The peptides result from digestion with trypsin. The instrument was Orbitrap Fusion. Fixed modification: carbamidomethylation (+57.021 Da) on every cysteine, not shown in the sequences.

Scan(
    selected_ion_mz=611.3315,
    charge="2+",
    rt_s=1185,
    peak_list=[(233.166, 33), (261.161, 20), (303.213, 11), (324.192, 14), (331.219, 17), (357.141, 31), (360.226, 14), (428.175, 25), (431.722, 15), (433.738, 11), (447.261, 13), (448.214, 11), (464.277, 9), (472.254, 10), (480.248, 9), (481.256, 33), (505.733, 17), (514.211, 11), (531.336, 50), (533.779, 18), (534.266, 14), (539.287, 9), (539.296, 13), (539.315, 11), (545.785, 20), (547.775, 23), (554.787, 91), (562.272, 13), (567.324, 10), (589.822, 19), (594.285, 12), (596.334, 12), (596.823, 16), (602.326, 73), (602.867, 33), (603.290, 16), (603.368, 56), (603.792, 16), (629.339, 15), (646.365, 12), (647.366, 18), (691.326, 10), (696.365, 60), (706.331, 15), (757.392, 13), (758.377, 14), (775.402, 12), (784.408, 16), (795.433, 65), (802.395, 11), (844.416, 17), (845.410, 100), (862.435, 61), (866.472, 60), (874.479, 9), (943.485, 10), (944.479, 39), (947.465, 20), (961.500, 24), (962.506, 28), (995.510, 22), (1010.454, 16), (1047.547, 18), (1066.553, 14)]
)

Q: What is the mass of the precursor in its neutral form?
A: First m/z − 1.00728, then × 2: 1220.648 Da.

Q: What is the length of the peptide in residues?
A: Residues: 10.

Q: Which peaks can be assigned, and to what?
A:
| m/z | ion |
|---|---|
| 233.166 | a2 |
| 261.161 | b2 |
| 331.219 | y2 |
| 360.226 | b3 |
| 431.722 | y7++ |
| 447.261 | b4 |
| 472.254 | y8-H2O++ |
| 481.256 | y8++ |
| 531.336 | y4 |
| 545.785 | y9-H2O++ |
| 554.787 | y9++ |
| 602.326 | parent-H2O++ |
| 629.339 | y5-NH3 |
| 646.365 | y5 |
| 691.326 | b6 |
| 757.392 | y6-H2O |
| 758.377 | y6-NH3 |
| 775.402 | y6 |
| 844.416 | y7-H2O |
| 845.410 | y7-NH3 |
| 862.435 | y7 |
| 943.485 | y8-H2O |
| 944.479 | y8-NH3 |
| 961.500 | y8 |
| 962.506 | y8 M+1 |
| 1047.547 | b9 |

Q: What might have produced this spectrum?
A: {"LFVSEDTVRR": "firm"}

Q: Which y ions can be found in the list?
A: y2, y4, y5, y6, y7, y8 and y9.